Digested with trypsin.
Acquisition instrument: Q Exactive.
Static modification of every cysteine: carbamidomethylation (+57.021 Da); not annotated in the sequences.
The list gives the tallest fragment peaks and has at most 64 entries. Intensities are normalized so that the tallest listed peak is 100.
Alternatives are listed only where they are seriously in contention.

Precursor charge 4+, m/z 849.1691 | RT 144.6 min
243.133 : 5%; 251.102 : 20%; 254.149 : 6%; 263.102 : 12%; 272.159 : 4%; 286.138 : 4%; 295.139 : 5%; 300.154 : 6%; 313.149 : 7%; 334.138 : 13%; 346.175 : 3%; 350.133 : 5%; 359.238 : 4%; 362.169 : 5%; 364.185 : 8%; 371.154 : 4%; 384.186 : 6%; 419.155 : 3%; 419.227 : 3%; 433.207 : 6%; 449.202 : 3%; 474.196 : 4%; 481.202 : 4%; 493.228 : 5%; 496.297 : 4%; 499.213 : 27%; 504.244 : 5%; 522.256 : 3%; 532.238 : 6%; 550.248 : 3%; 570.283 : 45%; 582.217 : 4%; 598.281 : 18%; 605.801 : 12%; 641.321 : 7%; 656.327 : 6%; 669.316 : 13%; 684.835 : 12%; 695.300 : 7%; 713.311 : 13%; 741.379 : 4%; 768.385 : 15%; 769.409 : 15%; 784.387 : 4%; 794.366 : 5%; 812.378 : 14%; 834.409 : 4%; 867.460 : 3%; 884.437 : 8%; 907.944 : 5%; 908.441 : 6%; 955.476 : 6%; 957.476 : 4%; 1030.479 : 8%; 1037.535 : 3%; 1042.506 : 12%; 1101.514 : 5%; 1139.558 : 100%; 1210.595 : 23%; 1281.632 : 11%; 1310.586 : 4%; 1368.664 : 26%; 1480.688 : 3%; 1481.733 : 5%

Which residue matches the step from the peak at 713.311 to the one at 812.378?
The match is valine (V): gap 99.067, residue mass 99.068.

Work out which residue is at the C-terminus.
Arginine (R)

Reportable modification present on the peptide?
No, there is none to report.

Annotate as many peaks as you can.
- y3 +ALR, 359.238
- y4 +H, 496.297
- y5 +C, 656.327
- y6 +L, 769.409
- y7 +D, 884.437
- y8 +A, 955.476
- y9 +S, 1042.506
- y10 +P, 1139.558
- y10^2, 570.283
- y11 +A, 1210.595
- y11^2, 605.801
- y12 +A, 1281.632
- y12^2, 641.321
- y13 +S, 1368.664
- y13^2, 684.835
- y14^2 +I, 741.379
- y16^2 +DA, 834.409
- y17^2 +F, 907.944
- y18^2 +V, 957.476
- b2 +SY, 251.102
- b3 +I, 364.185
- b4 +E, 493.228
- b5 +G, 550.248
- b6 +Y, 713.311
- b7 +V, 812.378
- b12, 1310.586
- b14 +VA, 1480.688
- y15-NH3^2, 768.385
- b3-H2O, 346.175
- b5-H2O, 532.238
- b6-H2O, 695.300
- b7-H2O, 794.366
- a5, 522.256
- a7, 784.387
- int IE, 243.133
- int AIS-H2O, 254.149
- int FD, 263.102
- int AIS, 272.159
- int ADV, 286.138
- int PSQ-H2O, 295.139
- int IEG, 300.154
- int PSQ, 313.149
- int FDA, 334.138
- int EGY, 350.133
- int VFD, 362.169
- int PSAD, 371.154
- int PSQA, 384.186
- int AVFD, 433.207
- int EGYV, 449.202
- int PSQAD, 499.213
- int PSQADV, 598.281
- y17^2 iso1, 908.441

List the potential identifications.
SYIEGYVPSQADVAVFDAISAAPSADLCHALR
Match confidence: firm

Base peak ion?
mz=1139.558; ion=y10; description=the last 10 residues (PSADLCHALR), charge 1+

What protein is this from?
Elongation factor 1-beta (EEF1B2, A0A671YXD7), residues 23 to 54.

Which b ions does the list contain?
b2, b3, b4, b5, b6, b7, b12 and b14.